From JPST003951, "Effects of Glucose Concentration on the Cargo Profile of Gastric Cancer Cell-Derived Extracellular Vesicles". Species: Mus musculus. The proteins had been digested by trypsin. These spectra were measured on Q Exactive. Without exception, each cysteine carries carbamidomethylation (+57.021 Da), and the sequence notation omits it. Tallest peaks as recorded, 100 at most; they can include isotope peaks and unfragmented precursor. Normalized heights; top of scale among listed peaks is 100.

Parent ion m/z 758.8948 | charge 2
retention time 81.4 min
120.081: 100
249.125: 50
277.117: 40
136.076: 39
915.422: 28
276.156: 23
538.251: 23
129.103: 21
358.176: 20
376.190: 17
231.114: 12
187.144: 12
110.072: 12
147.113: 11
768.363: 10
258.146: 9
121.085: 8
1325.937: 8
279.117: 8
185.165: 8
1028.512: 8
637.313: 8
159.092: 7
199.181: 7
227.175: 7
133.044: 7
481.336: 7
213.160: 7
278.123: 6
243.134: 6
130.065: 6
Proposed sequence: EFVLLFMVFDEK
Confidence: 99%
Close rivals: none in contention
Calculated monoisotopic mass: 1515.7683 Da | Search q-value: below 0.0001 | Protein match: Coagulation factor V (F5, O88783) | Position in protein: 1728-1739 | Measured neutral mass: 1515.775 Da | Residues whose order the peaks leave open: E1-F2, F9-D10
Identified fragments: 120.081 imm F | 121.085 imm F isotope | 129.103 y1-H2O | 147.113 y1 | 185.165 internal VL-CO | 199.181 internal LL-CO | 213.160 internal VL | 227.175 internal LL | 249.125 a2 | 258.146 y2-H2O | 276.156 y2 | 277.117 b2 | 278.123 b2 isotope | 279.117 internal FM | 358.176 b3-H2O | 376.190 b3 | 538.251 y4 | 637.313 y5 | 768.363 y6 | 915.422 y7 | 1028.512 y8